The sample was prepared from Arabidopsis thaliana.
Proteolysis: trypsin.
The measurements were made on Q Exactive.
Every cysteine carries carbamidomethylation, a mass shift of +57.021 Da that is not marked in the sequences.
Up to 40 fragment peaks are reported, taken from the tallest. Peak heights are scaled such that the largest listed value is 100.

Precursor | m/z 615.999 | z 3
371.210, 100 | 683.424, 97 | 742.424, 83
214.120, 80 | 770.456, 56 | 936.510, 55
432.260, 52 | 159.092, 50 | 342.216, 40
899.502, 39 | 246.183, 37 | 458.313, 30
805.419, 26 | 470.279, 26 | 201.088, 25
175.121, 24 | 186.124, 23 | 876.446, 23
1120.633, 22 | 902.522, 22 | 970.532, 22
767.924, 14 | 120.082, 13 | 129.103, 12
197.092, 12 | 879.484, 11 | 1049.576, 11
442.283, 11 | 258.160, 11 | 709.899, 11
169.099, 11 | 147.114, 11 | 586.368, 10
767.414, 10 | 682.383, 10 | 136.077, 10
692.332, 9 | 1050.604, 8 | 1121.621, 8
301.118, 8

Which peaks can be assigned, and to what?
imm. Y	136.077
y1	175.121
y6++	342.216
y4	458.313
y5	586.368
y6	683.424
b6	692.332
y7	770.456
b7	805.419
b8	876.446
y8	899.502
y9	970.532

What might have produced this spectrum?
YKEAAELAAESPQGILR
P(correct): 99%

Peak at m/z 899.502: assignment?
mz=899.502; ion=y8; description=the last 8 residues (ESPQGILR), charge 1+

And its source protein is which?
Clathrin heavy chain 1 (CHC1, Q0WNJ6), residues 390 to 406; the same sequence is also encoded elsewhere (other genes: 3).